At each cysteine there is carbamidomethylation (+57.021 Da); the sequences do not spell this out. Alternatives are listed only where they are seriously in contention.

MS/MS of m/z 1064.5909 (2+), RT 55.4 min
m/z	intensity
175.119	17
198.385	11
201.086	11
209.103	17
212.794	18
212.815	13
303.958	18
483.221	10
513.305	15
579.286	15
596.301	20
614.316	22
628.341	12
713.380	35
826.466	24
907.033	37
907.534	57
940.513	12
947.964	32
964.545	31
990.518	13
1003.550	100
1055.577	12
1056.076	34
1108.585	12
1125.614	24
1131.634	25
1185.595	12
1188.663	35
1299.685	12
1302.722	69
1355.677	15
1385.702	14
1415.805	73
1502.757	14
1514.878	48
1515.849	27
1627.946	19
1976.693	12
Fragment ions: 175.119 y1 +R, 579.286 y4 +FQE, 1003.550 y8, 1131.634 y9 +K, 1188.663 y10 +G, 1302.722 y11 +N, 1415.805 y12 +I, 1514.878 y13 +V, 1627.946 y14 +L, 907.033 y16^2 +GK, 964.545 y17^2 +N(+0.98), 201.086 b2 +AE, 614.316 b6, 713.380 b7 +V, 826.466 b8 +I, 940.513 b9 +N, 1125.614 b11 +GK, 483.221 b5-H2O, 596.301 b6-H2O, 1108.585 b11-NH3, 1055.577 prec-H2O^2, 1056.076 prec-NH3^2, 907.534 y16^2 M+1
Candidate peptides:
1. AEN(+0.98)GKLVINGKPITIFQER (0.99)
PTMs: deamidation on N3
Chemical formula: C95H158N26O29
Calculated mass: 2127.1688 Da
Matched intensity: 75%
Bond coverage: 11 of 18
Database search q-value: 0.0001
Observed mass: 2127.167 Da

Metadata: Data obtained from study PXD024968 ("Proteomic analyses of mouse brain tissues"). The origin of the sample is Mus musculus. Digestion protease: trypsin. MS/MS on Q Exactive HF, fragmentation by HCD.